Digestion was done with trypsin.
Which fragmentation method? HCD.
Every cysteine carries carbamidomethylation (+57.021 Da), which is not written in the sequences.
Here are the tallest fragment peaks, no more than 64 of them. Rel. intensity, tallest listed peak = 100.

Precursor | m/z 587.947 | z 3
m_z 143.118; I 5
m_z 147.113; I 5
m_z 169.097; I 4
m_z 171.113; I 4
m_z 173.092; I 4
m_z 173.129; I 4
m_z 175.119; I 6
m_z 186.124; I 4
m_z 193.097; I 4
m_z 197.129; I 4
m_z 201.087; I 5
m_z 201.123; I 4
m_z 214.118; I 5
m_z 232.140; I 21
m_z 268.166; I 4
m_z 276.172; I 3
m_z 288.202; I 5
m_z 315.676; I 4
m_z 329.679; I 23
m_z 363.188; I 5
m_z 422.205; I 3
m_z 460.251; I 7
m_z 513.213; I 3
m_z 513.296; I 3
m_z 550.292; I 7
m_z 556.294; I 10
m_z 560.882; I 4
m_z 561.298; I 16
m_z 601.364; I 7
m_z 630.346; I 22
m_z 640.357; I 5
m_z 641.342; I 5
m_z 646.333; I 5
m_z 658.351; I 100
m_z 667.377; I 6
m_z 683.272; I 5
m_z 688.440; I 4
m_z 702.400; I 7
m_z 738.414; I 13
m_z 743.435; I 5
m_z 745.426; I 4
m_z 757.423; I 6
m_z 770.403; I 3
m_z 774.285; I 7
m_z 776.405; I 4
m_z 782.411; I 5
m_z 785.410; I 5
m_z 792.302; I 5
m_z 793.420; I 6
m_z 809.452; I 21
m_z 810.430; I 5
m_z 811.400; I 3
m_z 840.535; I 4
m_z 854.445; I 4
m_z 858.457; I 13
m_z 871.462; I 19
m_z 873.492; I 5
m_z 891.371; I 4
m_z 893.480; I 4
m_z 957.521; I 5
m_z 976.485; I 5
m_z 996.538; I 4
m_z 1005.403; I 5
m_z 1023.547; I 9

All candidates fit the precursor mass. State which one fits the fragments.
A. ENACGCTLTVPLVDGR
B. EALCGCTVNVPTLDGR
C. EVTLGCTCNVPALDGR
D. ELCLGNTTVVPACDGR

The answer is B.

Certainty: confident
Fragment matches: 658.351 y6; 329.679 y6^2; 232.140 y2; 871.462 y8; 561.298 y5; 774.285 b7-H2O; 460.251 y4; 757.423 y7; 175.119 y1; 201.087 b2; 792.302 b7; 1005.403 b9; 214.118 internal VN; 186.124 internal VN-CO; 173.092 a2; 197.129 internal VP; 201.123 internal TV; 891.371 b8; 173.129 internal TV-CO; 513.213 b5-H2O